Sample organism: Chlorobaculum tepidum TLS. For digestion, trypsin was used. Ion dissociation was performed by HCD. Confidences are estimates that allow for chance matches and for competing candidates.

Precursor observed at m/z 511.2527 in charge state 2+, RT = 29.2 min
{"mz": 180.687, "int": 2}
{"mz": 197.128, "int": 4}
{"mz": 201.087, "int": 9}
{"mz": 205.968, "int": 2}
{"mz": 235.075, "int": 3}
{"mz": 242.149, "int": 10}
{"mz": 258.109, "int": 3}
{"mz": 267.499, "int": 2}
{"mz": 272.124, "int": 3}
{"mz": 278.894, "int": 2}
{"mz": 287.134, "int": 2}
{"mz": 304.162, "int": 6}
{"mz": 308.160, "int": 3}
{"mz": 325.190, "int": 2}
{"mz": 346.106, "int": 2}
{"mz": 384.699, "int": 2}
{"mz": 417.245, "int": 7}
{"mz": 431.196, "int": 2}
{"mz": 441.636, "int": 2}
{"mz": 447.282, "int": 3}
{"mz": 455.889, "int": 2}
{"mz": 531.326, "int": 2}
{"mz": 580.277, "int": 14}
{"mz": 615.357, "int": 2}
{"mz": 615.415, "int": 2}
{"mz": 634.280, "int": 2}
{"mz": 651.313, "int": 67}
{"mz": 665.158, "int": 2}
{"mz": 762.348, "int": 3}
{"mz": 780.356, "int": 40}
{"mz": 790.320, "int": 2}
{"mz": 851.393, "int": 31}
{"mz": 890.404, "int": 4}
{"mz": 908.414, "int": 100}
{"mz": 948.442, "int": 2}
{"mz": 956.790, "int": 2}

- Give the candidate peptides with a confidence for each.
  LGAEAM(diox)IER - fairly confident, 90%

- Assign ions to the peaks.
  y2: 304.162
y3: 417.245
y4: 580.277
y5: 651.313
y6: 780.356
y7: 851.393
y8: 908.414
b3: 242.149
y2-NH3: 287.134
y5-NH3: 634.280
y6-H2O: 762.348
y8-H2O: 890.404
int. AE: 201.087
int. AM(diox): 235.075
int. GAE: 258.109
int. AEA: 272.124

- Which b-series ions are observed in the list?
  b3.

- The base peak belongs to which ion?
  The ion y8 gives the peak at m/z 908.414; it corresponds to the last 8 residues (GAEAMIER), charge 1+.

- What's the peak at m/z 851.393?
  The ion at m/z 851.393 is y7, corresponding to the last 7 residues (AEAMIER), charge 1+.

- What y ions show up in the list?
  y2, y3, y4, y5, y6, y7 and y8.